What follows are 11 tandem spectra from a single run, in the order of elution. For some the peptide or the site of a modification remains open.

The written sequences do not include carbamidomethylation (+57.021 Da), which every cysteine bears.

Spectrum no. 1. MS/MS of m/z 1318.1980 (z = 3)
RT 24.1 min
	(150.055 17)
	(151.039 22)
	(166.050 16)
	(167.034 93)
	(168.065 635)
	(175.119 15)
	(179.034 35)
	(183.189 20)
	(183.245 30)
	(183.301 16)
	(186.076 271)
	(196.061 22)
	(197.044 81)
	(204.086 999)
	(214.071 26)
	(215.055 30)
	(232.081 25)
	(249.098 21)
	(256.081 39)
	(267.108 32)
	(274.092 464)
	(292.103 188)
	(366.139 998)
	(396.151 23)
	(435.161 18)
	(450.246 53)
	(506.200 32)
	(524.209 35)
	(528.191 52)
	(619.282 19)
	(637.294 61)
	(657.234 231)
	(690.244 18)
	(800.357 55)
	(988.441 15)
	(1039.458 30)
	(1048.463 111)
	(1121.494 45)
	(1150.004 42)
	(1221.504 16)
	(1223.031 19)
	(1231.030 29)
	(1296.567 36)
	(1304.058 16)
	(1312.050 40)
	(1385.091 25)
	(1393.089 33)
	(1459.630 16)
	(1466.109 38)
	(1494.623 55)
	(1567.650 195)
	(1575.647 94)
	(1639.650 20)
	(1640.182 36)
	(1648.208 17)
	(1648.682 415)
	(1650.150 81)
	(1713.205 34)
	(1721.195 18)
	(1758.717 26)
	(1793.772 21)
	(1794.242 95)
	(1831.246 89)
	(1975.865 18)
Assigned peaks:
mz,ion
175.12,y1 +R
450.25,y3 +FQ
267.11,b2 +EH
396.15,b3 +E
524.21,b5 +GA
637.29,b6 +I
800.36,b7 +Y
249.10,b2-H2O
435.16,b4-H2O
506.20,b5-H2O
619.28,b6-H2O
168.07,ox HexNAc-2H2O
186.08,ox HexNAc-H2O
204.09,ox HexNAc
274.09,ox NeuAc-H2O
292.10,ox NeuAc
366.14,ox HexHexNAc
528.19,ox Hex2HexNAc
657.23,ox HexHexNAcNeuAc
1048.46,Y1++
1121.49,Y1+Fuc++
1150.00,Y2++
1223.03,Y2+Fuc++
1231.03,Y3++
1312.05,Y4++
1393.09,Y5++
Putative peptide: EHEGAIYPDN[Glycan:HexNAc4Hex5Fuc1NeuAc1]TTDFQR (prob. 90%)
Chemical formula: C160H246N28O87
Precursor error: +0.9 ppm
Measured neutral mass: 3951.572 Da

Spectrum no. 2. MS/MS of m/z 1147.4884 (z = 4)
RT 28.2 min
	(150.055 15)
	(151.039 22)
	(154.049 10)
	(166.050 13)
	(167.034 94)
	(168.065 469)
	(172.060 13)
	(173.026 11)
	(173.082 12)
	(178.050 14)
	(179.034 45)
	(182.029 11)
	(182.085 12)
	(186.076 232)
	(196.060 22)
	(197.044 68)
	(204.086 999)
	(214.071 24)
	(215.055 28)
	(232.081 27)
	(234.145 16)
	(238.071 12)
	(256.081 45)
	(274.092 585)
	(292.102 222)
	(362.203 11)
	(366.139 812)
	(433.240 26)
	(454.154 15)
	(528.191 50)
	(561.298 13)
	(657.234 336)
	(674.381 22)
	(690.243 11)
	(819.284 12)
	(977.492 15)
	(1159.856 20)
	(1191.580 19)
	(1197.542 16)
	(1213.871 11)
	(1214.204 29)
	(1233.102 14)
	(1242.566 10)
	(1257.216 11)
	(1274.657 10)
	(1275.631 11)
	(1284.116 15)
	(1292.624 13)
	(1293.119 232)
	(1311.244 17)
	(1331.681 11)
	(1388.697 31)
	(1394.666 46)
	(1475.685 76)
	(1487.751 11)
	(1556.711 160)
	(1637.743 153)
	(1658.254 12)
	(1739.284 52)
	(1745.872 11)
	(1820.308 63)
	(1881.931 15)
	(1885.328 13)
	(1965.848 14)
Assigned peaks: nothing assigned
Putative peptide: unidentified
Measured neutral mass: 4585.924 Da

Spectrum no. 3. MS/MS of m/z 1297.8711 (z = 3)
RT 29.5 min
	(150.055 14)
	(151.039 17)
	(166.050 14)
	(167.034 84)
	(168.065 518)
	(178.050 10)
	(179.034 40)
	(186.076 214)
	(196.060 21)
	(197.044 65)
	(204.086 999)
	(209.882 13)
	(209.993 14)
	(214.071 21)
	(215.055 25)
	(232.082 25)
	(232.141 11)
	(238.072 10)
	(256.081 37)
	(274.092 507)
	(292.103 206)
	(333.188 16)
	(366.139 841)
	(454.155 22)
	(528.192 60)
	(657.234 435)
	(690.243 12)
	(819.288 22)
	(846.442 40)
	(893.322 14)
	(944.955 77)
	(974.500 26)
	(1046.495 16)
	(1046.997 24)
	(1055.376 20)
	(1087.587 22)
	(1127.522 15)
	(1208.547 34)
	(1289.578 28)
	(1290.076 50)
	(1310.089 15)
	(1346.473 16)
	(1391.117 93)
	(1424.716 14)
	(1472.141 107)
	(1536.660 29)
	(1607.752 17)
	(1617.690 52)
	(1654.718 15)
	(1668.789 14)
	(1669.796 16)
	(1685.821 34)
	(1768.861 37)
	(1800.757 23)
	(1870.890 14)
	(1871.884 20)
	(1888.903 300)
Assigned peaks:
mz,ion
232.14,y2 +GR
333.19,y3 +T
846.44,y8
974.50,y9 +Q
1087.59,y10 +L
1424.72,y13 +SSY
168.07,ox HexNAc-2H2O
186.08,ox HexNAc-H2O
204.09,ox HexNAc
274.09,ox NeuAc-H2O
292.10,ox NeuAc
366.14,ox HexHexNAc
528.19,ox Hex2HexNAc
657.23,ox HexHexNAcNeuAc
944.96,Y1++
1046.50,Y2++
1127.52,Y3++
1208.55,Y4++
1289.58,Y5++
1685.82,Y0
1888.90,Y1
1047.00,Y2++ isotope
1290.08,Y5++ isotope
Putative peptide: FN[Glycan:HexNAc4Hex5NeuAc2]SSYLQGTNQITGR at M+1 (prob. 90%)
Chemical formula: C156H248N28O86
Measured neutral mass: 3890.591 Da (M+1 peak)

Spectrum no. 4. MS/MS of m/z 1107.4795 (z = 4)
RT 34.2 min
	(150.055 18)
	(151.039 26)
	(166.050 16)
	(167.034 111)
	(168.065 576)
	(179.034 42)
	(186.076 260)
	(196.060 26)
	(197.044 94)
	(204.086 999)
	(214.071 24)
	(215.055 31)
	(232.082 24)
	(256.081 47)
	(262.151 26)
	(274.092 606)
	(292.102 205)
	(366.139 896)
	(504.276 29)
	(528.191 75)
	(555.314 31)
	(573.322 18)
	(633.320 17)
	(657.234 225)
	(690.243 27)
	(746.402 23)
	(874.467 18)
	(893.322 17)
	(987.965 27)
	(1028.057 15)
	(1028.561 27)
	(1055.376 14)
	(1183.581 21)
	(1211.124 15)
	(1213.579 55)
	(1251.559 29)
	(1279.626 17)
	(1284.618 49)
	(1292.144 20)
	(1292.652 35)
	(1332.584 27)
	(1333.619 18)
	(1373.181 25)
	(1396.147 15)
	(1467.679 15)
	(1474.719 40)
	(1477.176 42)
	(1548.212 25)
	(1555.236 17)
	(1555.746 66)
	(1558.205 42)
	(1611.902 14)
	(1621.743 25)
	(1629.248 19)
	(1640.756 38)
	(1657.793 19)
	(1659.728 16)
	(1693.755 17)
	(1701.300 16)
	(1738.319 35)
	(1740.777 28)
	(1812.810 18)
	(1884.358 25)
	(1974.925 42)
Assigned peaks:
mz,ion
262.15,y2 +SR
504.28,y4 +EI
633.32,y5 +E
746.40,y6 +L
874.47,y7 +Q
1279.63,y11
168.07,ox HexNAc-2H2O
186.08,ox HexNAc-H2O
204.09,ox HexNAc
274.09,ox NeuAc-H2O
292.10,ox NeuAc
366.14,ox HexHexNAc
528.19,ox Hex2HexNAc
657.23,ox HexHexNAcNeuAc
1284.62,Y1++
1548.21,Y4++
1629.25,Y5++
Putative peptide: AALAAFNAQNN[Glycan:HexNAc4Hex5Fuc1NeuAc1]GSNFQLEEISR at M+2 (prob. 90%)
Chemical formula: C180H286N36O92
Measured neutral mass: 4425.889 Da (M+2 peak)

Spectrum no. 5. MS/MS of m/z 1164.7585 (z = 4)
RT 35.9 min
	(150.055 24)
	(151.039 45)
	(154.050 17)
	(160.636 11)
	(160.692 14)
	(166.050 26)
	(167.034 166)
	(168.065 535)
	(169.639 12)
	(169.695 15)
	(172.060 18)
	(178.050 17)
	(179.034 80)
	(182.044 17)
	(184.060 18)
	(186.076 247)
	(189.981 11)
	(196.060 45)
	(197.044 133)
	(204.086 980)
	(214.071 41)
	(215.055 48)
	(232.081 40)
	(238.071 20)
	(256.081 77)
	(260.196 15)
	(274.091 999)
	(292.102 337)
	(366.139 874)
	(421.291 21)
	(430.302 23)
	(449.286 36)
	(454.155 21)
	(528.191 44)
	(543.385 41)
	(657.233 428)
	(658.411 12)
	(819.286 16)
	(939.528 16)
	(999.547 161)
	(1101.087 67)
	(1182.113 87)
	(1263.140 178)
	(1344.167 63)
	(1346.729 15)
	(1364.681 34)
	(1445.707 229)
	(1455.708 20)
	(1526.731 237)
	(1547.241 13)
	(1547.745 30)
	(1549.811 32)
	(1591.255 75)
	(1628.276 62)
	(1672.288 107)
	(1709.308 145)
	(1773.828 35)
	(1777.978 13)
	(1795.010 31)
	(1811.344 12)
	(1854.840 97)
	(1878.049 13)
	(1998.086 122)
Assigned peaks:
mz,ion
260.20,y2 +IK
430.30,y4 +GL
543.39,y5 +I
658.41,y6 +D
1346.73,y12
449.29,b4
421.29,a4
168.07,ox HexNAc-2H2O
186.08,ox HexNAc-H2O
204.09,ox HexNAc
274.09,ox NeuAc-H2O
292.10,ox NeuAc
366.14,ox HexHexNAc
528.19,ox Hex2HexNAc
657.23,ox HexHexNAcNeuAc
999.55,Y1++
1101.09,Y2++
1182.11,Y3++
1263.14,Y4++
1344.17,Y5++
1795.01,Y0
1998.09,Y1
Putative peptide: VVLHPN[Glycan:HexNAc5Hex6NeuAc3]YSQVDIGLIK (prob. 90%)
Chemical formula: C192H311N29O102
Precursor error: +0.2 ppm
Measured neutral mass: 4655.005 Da

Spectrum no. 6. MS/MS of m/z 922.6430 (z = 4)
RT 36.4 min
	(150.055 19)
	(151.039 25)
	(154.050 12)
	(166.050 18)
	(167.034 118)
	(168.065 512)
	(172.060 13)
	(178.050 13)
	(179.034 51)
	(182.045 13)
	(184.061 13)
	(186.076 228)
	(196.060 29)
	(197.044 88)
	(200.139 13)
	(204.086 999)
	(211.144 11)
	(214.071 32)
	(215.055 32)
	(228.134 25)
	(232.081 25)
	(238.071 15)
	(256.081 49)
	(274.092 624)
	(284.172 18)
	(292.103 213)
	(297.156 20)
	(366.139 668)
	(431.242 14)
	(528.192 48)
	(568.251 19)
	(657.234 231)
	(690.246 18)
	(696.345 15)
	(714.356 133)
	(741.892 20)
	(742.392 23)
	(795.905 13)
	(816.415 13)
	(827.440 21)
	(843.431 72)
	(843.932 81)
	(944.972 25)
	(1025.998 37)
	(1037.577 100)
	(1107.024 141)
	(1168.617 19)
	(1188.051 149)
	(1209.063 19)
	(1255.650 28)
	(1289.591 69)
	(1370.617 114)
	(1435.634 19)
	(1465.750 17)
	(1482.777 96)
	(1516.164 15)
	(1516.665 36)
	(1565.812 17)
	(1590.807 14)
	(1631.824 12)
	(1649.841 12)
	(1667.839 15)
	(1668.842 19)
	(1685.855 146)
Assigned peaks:
mz,ion
284.17,y2 +HK
431.24,y3 +F
714.36,y6 +PAD
827.44,y7 +L
1037.58,y9 +PL
1168.62,y10 +M
1255.65,y11 +S
228.13,b2 +NL
696.35,y6-H2O
297.16,b3-H2O
200.14,a2
168.07,ox HexNAc-2H2O
186.08,ox HexNAc-H2O
204.09,ox HexNAc
274.09,ox NeuAc-H2O
292.10,ox NeuAc
366.14,ox HexHexNAc
528.19,ox Hex2HexNAc
657.23,ox HexHexNAcNeuAc
741.89,Y0++
843.43,Y1++
944.97,Y2++
1026.00,Y3++
1107.02,Y4++
1188.05,Y5++
1482.78,Y0
1685.86,Y1
211.14,internal PL
568.25,internal PADFH
742.39,Y0++ isotope
843.93,Y1++ isotope
Putative peptide: N[Glycan:HexNAc4Hex5NeuAc2]LSMPLLPADFHK (prob. 90%)
Chemical formula: C152H243N23O79S
Precursor error: +0.1 ppm
Measured neutral mass: 3686.543 Da

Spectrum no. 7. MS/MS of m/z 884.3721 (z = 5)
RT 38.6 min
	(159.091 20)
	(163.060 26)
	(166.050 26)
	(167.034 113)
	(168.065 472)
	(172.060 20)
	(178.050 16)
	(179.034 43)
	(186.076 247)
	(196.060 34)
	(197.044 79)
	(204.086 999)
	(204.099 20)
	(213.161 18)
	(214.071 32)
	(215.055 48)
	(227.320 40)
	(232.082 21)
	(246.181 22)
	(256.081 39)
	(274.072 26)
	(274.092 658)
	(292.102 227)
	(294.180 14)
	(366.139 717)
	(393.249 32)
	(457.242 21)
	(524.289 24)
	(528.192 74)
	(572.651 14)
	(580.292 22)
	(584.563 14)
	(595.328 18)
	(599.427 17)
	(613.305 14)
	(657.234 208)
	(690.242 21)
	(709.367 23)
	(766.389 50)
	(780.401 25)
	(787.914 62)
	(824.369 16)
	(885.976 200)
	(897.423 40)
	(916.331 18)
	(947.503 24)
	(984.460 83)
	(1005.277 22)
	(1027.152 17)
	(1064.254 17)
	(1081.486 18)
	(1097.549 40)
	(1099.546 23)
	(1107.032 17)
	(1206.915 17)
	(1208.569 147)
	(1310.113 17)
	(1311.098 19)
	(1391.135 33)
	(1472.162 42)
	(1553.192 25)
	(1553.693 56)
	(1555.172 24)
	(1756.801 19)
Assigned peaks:
mz,ion
246.18,y2 +VK
393.25,y3 +F
524.29,y4 +M
595.33,y5 +A
709.37,y6 +N
766.39,y7 +G
897.42,y8 +M
984.46,y9 +S
1097.55,y10 +L
613.31,y11++ +Q
1756.80,y16
457.24,b4
1208.57,y11-NH3
168.07,ox HexNAc-2H2O
186.08,ox HexNAc-H2O
204.09,ox HexNAc
274.09,ox NeuAc-H2O
292.10,ox NeuAc
366.14,ox HexHexNAc
528.19,ox Hex2HexNAc
657.23,ox HexHexNAcNeuAc
1107.03,Y0++
1310.11,Y2++
1391.14,Y3++
1472.16,Y4++
1553.19,Y5++
1553.69,Y5++ isotope
Putative peptide: TLN[Glycan:HexNAc4Hex5NeuAc2]QSSDELQLSMGNAMFVK (prob. 90%)
Chemical formula: C177H289N31O94S2
Precursor error: +0.3 ppm
Measured neutral mass: 4416.824 Da

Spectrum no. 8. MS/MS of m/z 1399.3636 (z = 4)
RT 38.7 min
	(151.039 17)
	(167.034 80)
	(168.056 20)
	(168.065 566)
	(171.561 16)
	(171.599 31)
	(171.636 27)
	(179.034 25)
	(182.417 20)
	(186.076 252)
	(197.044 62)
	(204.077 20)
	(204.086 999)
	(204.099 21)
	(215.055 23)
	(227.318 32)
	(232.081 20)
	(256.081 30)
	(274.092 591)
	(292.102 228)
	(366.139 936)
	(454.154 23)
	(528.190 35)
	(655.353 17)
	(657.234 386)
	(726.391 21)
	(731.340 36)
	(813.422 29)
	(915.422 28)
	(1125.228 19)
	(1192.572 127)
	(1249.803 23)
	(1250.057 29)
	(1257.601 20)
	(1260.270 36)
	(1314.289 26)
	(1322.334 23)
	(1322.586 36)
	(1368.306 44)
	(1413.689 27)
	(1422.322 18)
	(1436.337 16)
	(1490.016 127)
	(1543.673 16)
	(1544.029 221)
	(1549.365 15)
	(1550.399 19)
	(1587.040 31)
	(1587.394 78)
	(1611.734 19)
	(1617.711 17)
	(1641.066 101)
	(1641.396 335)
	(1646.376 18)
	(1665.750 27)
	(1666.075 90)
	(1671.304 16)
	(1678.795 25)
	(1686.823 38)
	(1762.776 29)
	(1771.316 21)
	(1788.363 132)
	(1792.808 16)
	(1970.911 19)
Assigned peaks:
mz,ion
731.34,y6
915.42,y8 +PS
1257.60,y10 +WR
1413.69,y12 +GV
655.35,b6
726.39,b7 +A
813.42,b8 +S
168.07,ox HexNAc-2H2O
186.08,ox HexNAc-H2O
204.09,ox HexNAc
274.09,ox NeuAc-H2O
292.10,ox NeuAc
366.14,ox HexHexNAc
528.19,ox Hex2HexNAc
657.23,ox HexHexNAcNeuAc
1192.57,Y1+++
1260.27,Y2+++
1314.29,Y3+++
1368.31,Y4+++
1422.32,Y5+++
1686.82,Y0++
1788.36,Y1++
1970.91,Y3++
Putative peptide: FSLLGHASISCTVENETIGVWRPSPPTCEK with an N-glycan of about 2222 Da, composition not settled (prob. 90%)
Measured neutral mass: 5593.425 Da

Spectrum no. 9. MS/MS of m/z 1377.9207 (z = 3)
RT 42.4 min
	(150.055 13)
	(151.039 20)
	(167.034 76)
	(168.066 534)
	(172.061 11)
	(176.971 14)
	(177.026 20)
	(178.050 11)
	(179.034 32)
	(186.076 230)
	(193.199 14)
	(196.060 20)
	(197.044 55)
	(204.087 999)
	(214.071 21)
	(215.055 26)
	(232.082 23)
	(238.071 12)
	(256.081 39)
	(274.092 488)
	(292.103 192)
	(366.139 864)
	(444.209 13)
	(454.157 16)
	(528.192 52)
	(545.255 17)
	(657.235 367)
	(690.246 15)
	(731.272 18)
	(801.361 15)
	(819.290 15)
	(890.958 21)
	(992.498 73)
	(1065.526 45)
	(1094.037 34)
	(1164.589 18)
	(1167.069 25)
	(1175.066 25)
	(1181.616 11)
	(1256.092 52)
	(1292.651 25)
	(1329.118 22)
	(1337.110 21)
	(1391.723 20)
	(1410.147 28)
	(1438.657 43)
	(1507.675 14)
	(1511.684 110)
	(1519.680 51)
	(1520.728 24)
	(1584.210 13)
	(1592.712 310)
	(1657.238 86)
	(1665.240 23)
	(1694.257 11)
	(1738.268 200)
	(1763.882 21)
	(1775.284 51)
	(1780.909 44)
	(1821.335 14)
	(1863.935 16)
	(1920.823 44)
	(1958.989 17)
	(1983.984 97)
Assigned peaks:
mz,ion
444.21,b4
801.36,b7 +LED
1164.59,b10 +ILH
1292.65,b11 +Q
1391.72,b12 +V
168.07,ox HexNAc-2H2O
186.08,ox HexNAc-H2O
204.09,ox HexNAc
274.09,ox NeuAc-H2O
292.10,ox NeuAc
366.14,ox HexHexNAc
528.19,ox Hex2HexNAc
657.24,ox HexHexNAcNeuAc
890.96,Y0++
992.50,Y1++
1065.53,Y1+Fuc++
1094.04,Y2++
1167.07,Y2+Fuc++
1175.07,Y3++
1256.09,Y4++
1337.11,Y5++
1780.91,Y0
1983.98,Y1
Putative peptide: DLQSLEDILHQVEN[Glycan:HexNAc4Hex5Fuc1NeuAc2]K (prob. 90%)
Chemical formula: C166H271N27O93
Precursor error: +2.3 ppm
Measured neutral mass: 4130.740 Da

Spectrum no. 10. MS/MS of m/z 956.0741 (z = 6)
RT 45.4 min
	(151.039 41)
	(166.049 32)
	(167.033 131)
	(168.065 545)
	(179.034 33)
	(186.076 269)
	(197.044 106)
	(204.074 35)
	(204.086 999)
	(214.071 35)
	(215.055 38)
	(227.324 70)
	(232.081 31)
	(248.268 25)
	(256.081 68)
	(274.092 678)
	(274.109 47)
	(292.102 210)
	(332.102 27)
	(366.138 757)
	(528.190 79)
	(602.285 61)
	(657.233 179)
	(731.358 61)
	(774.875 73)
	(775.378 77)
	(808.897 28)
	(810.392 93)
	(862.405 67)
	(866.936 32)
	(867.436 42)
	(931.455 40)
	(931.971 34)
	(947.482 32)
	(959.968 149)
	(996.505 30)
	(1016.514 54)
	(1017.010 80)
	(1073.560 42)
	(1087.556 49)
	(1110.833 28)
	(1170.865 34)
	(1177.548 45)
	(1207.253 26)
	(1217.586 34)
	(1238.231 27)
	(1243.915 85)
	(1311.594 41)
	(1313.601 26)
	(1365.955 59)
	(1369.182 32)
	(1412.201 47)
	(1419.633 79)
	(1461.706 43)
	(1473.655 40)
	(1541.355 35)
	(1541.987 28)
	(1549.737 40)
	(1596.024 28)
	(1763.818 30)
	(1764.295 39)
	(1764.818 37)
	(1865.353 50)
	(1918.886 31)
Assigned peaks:
mz,ion
602.29,y5
862.41,y7 +PY
1087.56,y9 +PK
1461.71,y12 +PNY
731.36,y12++
774.88,y13++ +S
810.39,y14++ +A
866.94,y15++ +I
931.46,y16++ +E
959.97,y17++ +G
1016.51,y18++ +I
332.10,b3 +NCG
168.07,ox HexNAc-2H2O
186.08,ox HexNAc-H2O
204.09,ox HexNAc
274.09,ox NeuAc-H2O
292.10,ox NeuAc
366.14,ox HexHexNAc
528.19,ox Hex2HexNAc
657.23,ox HexHexNAcNeuAc
1243.92,Y1+++
1311.59,Y2+++
1419.63,Y4+++
1473.66,Y5+++
1763.82,Y0++
1865.35,Y1++
775.38,y13++ isotope
867.44,y15++ isotope
1017.01,y18++ isotope
Putative peptide: NCGVN[Glycan:HexNAc4Hex5NeuAc2]CSGDVFTALIGEIASPNYPKPYPENSR (prob. 90%)
Chemical formula: C236H368N48O112S2
Precursor error: -0.1 ppm
Measured neutral mass: 5730.401 Da

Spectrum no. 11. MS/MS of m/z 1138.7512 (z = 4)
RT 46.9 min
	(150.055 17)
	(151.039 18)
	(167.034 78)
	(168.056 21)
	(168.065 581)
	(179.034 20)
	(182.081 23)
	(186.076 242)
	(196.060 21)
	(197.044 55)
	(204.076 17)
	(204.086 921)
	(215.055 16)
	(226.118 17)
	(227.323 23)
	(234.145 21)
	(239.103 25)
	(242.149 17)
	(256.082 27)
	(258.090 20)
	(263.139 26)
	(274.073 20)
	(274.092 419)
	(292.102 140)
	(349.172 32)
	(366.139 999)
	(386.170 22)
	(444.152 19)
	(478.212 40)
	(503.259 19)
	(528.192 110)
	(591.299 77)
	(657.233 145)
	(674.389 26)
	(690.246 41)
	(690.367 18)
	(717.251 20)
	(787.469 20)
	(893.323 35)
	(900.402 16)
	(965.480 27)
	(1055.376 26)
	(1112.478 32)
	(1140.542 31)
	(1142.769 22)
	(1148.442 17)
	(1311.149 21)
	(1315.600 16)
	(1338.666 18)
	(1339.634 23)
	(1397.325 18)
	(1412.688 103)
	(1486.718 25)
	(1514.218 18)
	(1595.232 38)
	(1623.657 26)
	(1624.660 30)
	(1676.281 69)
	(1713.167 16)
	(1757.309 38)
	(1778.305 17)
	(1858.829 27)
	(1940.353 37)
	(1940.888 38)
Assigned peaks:
mz,ion
234.15,y2 +SK
349.17,y3 +D
478.21,y4 +E
591.30,y5 +L
690.37,y6 +V
965.48,y9 +SST
263.14,b2 +VY
674.39,b6
787.47,b7 +I
1338.67,b11
168.07,ox HexNAc-2H2O
186.08,ox HexNAc-H2O
204.09,ox HexNAc
366.14,ox HexHexNAc
528.19,ox Hex2HexNAc
1311.15,Y0++
1412.69,Y1++
1514.22,Y2++
1676.28,Y4++
1757.31,Y5++
242.15,internal LQ
Putative peptide: VYLQGLIDCYLFGNSSTVLEDSK, glycosylated (about 1931 Da of glycan, composition uncertain) (prob. 90%)
Measured neutral mass: 4550.976 Da

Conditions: Sample conditions: material: plasma. Enzyme used for proteolysis: trypsin. MS/MS fragmentation: HCD.